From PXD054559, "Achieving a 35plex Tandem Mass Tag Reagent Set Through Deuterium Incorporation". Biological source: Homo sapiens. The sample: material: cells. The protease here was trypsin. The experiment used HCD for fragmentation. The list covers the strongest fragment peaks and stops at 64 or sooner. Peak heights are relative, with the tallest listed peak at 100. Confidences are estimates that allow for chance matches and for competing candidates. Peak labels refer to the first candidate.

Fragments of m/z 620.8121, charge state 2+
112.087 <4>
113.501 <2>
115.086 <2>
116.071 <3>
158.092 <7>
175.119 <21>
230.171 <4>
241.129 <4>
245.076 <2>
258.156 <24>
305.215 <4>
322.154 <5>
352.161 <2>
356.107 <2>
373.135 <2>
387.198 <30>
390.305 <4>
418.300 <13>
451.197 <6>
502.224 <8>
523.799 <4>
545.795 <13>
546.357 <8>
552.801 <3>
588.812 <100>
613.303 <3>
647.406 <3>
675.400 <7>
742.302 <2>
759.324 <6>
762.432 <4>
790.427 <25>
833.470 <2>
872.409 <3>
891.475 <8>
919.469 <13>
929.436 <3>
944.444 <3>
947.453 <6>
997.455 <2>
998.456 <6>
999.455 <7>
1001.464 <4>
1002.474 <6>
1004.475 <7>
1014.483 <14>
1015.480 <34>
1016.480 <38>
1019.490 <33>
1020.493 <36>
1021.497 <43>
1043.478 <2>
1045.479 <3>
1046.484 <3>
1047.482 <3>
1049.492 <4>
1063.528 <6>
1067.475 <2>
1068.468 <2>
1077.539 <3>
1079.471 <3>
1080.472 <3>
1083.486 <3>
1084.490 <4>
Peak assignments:
  175.119 y(1)
  322.154 y(2)
  451.197 y(3)
  418.300 b(1)
  546.357 b(2)
  675.400 b(3)
  790.427 b(4)
  919.469 b(5)
  158.092 y(1)-NH3
  258.156 y(2)-CH4SO
  387.198 y(3)-CH4SO
  502.224 y(4)-CH4SO
  759.324 y(6)-CH4SO
  390.305 a(1)
  647.406 a(3)
  762.432 a(4)
  891.475 a(5)
  588.812 precursor-CH4SO(2+)
  112.087 R-NH3 immonium
  305.215 intact tag
Candidate peptides:
1. [TMTpro]-LQEDEM[Oxidation]R - 0.98
Formula: C44[13C]7H86N12[15N]2O19S
Theoretical neutral mass: 1239.6090 Da
Precursor error: +0.5 ppm
Explained intensity: 47%
Source protein: UBX domain-containing protein 1 (UBXN1, Q04323)
Protein positions: 138-144
Protein's organism: Homo sapiens
Residues whose order the peaks leave open: none